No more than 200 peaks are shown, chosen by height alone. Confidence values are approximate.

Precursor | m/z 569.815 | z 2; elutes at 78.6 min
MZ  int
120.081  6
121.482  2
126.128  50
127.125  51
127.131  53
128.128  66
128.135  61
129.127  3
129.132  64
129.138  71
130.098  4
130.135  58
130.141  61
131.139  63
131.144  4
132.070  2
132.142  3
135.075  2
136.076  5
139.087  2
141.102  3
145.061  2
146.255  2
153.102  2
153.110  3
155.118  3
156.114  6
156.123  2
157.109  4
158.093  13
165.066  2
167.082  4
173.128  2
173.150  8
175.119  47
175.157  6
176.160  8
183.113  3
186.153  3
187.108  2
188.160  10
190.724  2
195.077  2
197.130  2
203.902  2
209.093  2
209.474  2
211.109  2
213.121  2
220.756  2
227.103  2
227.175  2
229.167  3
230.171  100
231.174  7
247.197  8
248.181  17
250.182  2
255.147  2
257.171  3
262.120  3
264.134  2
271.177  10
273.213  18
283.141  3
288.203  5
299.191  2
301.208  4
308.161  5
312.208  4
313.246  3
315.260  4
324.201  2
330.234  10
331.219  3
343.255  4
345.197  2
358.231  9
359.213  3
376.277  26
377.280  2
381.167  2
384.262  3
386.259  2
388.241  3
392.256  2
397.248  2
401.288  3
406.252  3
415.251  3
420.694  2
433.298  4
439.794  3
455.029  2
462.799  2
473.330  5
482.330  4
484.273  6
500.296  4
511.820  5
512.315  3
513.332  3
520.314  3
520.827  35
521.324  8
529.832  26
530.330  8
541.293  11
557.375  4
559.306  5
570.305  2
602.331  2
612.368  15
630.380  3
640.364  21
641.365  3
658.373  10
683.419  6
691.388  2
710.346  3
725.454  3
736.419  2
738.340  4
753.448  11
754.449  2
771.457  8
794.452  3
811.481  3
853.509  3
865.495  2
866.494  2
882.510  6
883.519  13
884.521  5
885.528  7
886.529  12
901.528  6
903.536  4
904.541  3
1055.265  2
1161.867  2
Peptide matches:
* [+229.1629]-QGS[+79.9663]GVILR, 99%
Theoretical neutral mass: 1137.6110 Da | Intensity explained: 67% | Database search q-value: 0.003 | Source protein: Adapter molecule crk (Crk, Q64010) | Residues the ladder does not order: G4-V5
Identified fragments:
y1	175.119
y2	288.203
y3	401.288
y5	557.375
b1	358.231
b2	415.251
b5	738.340
y1-H2O	157.109
y1-NH3	158.093
y2-NH3	271.177
y3-NH3	384.262
y7-H3PO4	683.419
b3-H3PO4	484.273
b4-H3PO4	541.293
b5-H3PO4	640.364
b6-H3PO4	753.448
a1	330.234
a5	710.346
prec-H3PO4²⁺	520.827
intact tag	230.171
reporter ion	126.128
reporter ion	127.125
reporter ion	127.131
reporter ion	128.128
reporter ion	128.135
reporter ion	129.127
reporter ion	129.132
reporter ion	129.138
reporter ion	130.135
reporter ion	130.141
reporter ion	131.139
reporter ion	131.144
reporter ion 13C	132.142
intact tag 13C	231.174
prec-H3PO4²⁺ 13C	521.324
b5-H3PO4 13C	641.365
b6-H3PO4 13C	754.449

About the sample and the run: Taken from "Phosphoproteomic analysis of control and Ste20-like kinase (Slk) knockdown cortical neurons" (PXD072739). Derived from Mus musculus. The sample: material: cultured cortical neurons; time: 14-15 days in vitro; medium: Basal Medium Eagle with B-27, FBS, glucose, L-glutamine; extract: phosphopeptide enrichment; mixed conditions: control vector (channels 126-128C) and Slk knockdown shRNA (channels 129N-131). For digestion, trypsin was used. Mass spectrometer Q Exactive, fragmentation HCD.